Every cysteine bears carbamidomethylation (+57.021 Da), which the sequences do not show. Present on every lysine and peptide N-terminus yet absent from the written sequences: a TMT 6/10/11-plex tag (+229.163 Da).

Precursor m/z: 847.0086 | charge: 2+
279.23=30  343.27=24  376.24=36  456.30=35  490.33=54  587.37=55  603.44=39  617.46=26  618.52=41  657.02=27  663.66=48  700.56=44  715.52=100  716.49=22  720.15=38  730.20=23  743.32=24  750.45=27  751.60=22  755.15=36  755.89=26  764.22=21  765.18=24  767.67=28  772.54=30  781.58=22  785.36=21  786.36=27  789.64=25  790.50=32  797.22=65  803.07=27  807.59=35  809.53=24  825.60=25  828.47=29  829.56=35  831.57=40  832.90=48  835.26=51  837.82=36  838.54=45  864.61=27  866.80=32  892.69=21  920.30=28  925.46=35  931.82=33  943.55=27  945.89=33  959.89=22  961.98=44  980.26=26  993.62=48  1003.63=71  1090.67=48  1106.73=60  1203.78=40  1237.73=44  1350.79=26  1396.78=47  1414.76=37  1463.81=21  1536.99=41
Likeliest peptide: LLMLENFIGGK - 0.99
PTMs: only the fixed ones
Molecular formula: C73[13C]8H135N15[15N]2O19S
Monoisotopic mass: 1692.0050 Da
Precursor mass error: -1.4 ppm
Intensity explained: 31%
Measured neutral mass: 1692.003 Da
Cleavage: one end was not made by the enzyme
Order not fixed by the main ion series: none
Peak identities:
ion	m/z
b1	343.27
y1	376.24
b2	456.30
y3	490.33
b3	587.37
y4	603.44
b4	700.56
y5	750.45
b5	829.56
p-H2O^2	837.82
y6	864.61
b6	943.55
y7	993.62
b7	1090.67
y8	1106.73
b8	1203.78
y9	1237.73
y10	1350.79

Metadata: The sample was taken from Rattus norvegicus. Sample details: strain: Han Wistar (RjHan:WI); time: 12 weeks on diet; diet: CDAA and CSAA animals mixed in one TMT plex. Cleavage enzyme: trypsin. The measurements used Orbitrap Fusion Lumos as the mass spectrometer and CID for fragmentation. Fragment tolerance: 0.5 m/z.